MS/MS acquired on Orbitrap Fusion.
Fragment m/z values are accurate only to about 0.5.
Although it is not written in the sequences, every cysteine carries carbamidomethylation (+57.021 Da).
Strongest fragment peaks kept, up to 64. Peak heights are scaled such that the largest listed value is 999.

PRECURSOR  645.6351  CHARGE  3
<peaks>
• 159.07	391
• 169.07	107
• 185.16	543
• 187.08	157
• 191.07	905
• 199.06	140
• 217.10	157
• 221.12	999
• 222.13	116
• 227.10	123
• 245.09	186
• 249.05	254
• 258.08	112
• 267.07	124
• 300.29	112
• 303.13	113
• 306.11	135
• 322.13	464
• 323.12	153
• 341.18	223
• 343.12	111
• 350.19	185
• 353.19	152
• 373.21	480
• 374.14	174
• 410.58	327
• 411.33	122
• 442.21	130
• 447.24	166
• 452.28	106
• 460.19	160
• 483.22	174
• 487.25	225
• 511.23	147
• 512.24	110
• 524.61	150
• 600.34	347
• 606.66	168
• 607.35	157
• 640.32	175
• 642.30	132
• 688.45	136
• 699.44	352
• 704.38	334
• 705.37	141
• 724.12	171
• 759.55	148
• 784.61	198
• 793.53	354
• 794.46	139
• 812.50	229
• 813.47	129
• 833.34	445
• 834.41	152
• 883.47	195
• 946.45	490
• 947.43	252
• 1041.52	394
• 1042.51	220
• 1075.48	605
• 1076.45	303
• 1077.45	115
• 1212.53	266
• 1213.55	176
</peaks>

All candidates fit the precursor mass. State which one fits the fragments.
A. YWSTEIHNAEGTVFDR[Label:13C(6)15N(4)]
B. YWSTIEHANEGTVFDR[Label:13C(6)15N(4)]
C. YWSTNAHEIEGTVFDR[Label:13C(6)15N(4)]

Best fit: C
Matches (b and y ions) = 9 for A, 10 for B and 13 for C.

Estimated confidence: confident
Assignments: imm. W (159.07), y(1) (185.16), a(2) (322.13), b(2) (350.19), y(3) (447.24), y(10)²⁺ (606.66), y(11)²⁺ (642.30), y(12)²⁺ (699.44), y(6) (704.38), y(6) isotope (705.37), y(14)²⁺ (793.53), y(7) (833.34), y(7) isotope (834.41), y(8) (946.45), y(8) isotope (947.43), y(9) (1075.48), y(9) isotope (1076.45), y(10) (1212.53), y(10) isotope (1213.55)